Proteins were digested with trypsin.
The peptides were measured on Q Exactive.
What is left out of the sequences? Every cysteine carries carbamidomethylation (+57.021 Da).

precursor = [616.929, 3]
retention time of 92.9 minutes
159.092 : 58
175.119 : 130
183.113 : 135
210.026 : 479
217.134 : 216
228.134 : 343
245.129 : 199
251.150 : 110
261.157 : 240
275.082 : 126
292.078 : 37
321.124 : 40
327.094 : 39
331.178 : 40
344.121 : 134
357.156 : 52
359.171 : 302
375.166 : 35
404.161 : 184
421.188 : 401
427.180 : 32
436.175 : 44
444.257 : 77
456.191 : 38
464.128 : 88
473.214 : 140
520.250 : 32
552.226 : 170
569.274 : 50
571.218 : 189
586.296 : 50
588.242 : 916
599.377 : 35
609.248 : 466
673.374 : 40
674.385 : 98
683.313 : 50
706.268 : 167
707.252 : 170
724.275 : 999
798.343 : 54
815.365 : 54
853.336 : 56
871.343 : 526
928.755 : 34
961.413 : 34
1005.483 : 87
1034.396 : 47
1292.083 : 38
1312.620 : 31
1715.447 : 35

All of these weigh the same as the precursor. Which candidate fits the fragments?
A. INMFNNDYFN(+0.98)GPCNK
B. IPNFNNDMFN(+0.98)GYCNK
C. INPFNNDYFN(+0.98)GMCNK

C, that is, INPFNNDYFN(+0.98)GMCNK. Per candidate, the matched b and y ions number 4 for A, 5 for B and 11 for C.

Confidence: 0.99
Annotated peaks: 217.13 [internal PF-CO], 228.13 [b2], 245.13 [internal PF], 261.16 [y2], 275.08 [internal CN], 292.08 [internal MC], 344.12 [internal NND], 359.17 [internal NPF], 404.16 [y3-NH3], 421.19 [y3], 436.18 [y7²⁺], 464.13 [internal N(+0.98)GMC], 473.21 [internal NPFN], 552.23 [y4], 569.27 [b5-NH3], 586.30 [b5], 588.24 [internal PFNND], 609.25 [y5], 683.31 [b6-NH3], 707.25 [y6-NH3], 724.28 [y6], 798.34 [b7-NH3], 815.37 [b7], 871.34 [y7], 961.41 [b8-NH3], 1034.40 [y8]